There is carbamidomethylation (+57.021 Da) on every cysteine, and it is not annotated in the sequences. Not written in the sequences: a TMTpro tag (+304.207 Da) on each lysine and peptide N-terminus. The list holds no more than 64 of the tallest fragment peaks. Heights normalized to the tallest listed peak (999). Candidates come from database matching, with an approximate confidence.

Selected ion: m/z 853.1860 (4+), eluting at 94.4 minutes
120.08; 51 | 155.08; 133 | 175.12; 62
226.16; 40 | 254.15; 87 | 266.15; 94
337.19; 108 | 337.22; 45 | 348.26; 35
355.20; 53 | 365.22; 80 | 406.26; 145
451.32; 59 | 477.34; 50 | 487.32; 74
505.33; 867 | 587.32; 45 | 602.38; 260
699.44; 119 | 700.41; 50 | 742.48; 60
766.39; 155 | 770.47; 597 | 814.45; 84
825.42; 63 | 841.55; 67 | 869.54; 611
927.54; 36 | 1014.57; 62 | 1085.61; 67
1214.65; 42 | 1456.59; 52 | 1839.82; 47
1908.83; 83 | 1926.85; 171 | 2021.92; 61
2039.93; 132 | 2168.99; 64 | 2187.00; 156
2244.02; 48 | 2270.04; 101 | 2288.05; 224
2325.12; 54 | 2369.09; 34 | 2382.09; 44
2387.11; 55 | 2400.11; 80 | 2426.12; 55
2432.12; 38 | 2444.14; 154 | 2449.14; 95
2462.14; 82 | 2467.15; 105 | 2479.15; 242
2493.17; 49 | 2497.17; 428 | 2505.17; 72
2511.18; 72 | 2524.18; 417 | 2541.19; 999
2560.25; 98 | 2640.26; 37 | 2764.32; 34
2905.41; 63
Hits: {"TVPPAVPGVTFLSGGQSEEEASLNLNAINR, carrying a calcium ion in place of two protons (+37.947 Da) at an undetermined site": "90%"}
Measured neutral mass: 3408.715 Da
Ions assigned:
- 175.12: y1
- 587.32: y5
- 700.41: y6
- 814.45: y7
- 927.54: y8
- 1014.57: y9
- 1085.61: y10
- 1214.65: y11
- 1839.82: y17
- 1926.85: y18
- 2039.93: y19
- 2187.00: y20
- 2288.05: y21
- 2387.11: y22
- 2444.14: y23
- 2541.19: y24
- 2640.26: y25
- 2905.41: y28
- 406.26: b1
- 505.33: b2
- 602.38: b3
- 699.44: b4
- 770.47: b5
- 869.54: b6
- 2325.12: b20
- 1908.83: y18-H2O
- 2021.92: y19-H2O
- 2168.99: y20-H2O
- 2270.04: y21-H2O
- 2369.09: y22-H2O
- 2426.12: y23-H2O
- 2524.18: y24-NH3
- 487.32: b2-H2O
- 477.34: a2
- 742.48: a5
- 841.55: a6
- 155.08: internal-PG
- 254.15: internal-VPG
- 266.15: internal-PPA
- 355.20: internal-PGVT
- 365.22: internal-VPPA
- 120.08: imm(F)

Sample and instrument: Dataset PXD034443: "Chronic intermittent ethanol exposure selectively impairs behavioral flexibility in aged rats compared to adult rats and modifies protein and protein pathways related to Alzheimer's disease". The sample derives from Rattus norvegicus. Hippocampus homogenized in 8 M urea/HEPES by sonication, reduced with TCEP, alkylated with iodoacetamide, trypsin digested; TMTpro labelled, fractionated, phosphopeptides enriched for phospho runs; analysed on Q Exactive HF. The proteins were cleaved with trypsin. Measurements were performed with Q Exactive HF as the instrument.